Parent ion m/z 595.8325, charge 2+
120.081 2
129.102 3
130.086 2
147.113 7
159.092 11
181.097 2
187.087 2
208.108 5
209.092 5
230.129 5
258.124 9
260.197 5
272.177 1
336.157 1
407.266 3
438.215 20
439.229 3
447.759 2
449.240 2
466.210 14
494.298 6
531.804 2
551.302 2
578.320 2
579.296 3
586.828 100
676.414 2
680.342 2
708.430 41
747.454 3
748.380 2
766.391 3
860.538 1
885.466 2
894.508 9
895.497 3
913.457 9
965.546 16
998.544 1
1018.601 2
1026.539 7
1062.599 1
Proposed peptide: QPAWITSFLK 0.99
Mods: none
Calculated mass: 1189.6495 Da
Explained intensity: 86%
Termini: one end was not made by the enzyme
Order not shown by the fragments: I5-T6
Fragment ions:
- 120.08: immonium F
- 129.10: y1-18
- 130.09: y1-17
- 147.11: y1
- 159.09: immonium W
- 208.11: b2-18
- 209.09: b2-17
- 230.13: internal AW-28
- 258.12: internal AW
- 260.20: y2
- 336.16: internal TSF
- 407.27: y3
- 447.76: y7^2
- 449.24: internal ITSF
- 466.21: b4-17
- 494.30: y4
- 531.80: y9^2
- 578.32: y5-17
- 579.30: b5-17
- 586.83: precursor-18^2
- 680.34: b6-17
- 708.43: y6
- 766.39: b7-18
- 894.51: y7
- 913.46: b8-18
- 965.55: y8
- 1026.54: b9-18
- 1062.60: y9

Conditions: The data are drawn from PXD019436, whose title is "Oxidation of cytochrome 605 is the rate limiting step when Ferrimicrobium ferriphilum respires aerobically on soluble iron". The sample analysed here came from Ferrimicrobium acidiphilum DSM 19497. Proteins were digested with trypsin. Instrument: Orbitrap Fusion; fragmentation: HCD.